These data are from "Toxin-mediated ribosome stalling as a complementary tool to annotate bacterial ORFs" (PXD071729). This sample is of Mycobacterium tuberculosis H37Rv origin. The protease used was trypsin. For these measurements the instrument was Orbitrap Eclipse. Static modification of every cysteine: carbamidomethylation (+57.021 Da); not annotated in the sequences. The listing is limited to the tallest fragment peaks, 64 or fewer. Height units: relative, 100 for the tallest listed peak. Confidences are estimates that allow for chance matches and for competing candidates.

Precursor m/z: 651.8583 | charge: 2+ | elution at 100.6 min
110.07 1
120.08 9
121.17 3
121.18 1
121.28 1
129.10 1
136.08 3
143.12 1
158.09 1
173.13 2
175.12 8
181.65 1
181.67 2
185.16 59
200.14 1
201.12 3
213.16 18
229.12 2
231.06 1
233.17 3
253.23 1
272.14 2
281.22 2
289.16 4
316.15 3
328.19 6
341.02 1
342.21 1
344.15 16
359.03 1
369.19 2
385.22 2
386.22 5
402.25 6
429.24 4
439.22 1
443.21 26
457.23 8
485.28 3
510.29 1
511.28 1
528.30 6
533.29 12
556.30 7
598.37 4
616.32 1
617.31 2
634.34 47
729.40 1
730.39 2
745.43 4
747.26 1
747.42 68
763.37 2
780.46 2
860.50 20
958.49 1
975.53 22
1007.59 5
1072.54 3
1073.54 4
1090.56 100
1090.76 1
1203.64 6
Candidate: VIDDIITMLNR [0.99]
PTMs: none; Mass error: +0.6 ppm; Explained intensity: 84%; Backbone bonds with an ion: 10 of 10; From protein: Uncharacterized HTH-type transcriptional regulator Rv0681 (Rv0681, O53789); Protein positions: 84-94; Protein's organism: Mycobacterium tuberculosis; Order taken from the database: none
Fragment annotation:
y1-17 158.09
y1 175.12
a2 185.16
internal-ID-28 201.12
b2 213.16
internal-ID 229.12
internal-DD 231.06
y2-17 272.14
y2 289.16
b3 328.19
internal-IDD 344.15
y3-17 385.22
y3 402.25
b4 443.21
internal-IDDI 457.23
a5 528.30
y4 533.29
b5 556.30
y5-18 616.32
y5-17 617.31
y5 634.34
y6-18 729.40
y6-17 730.39
y6 747.42
y7 860.50
y8 975.53
y9-18 1072.54
y9 1090.56
y10 1203.64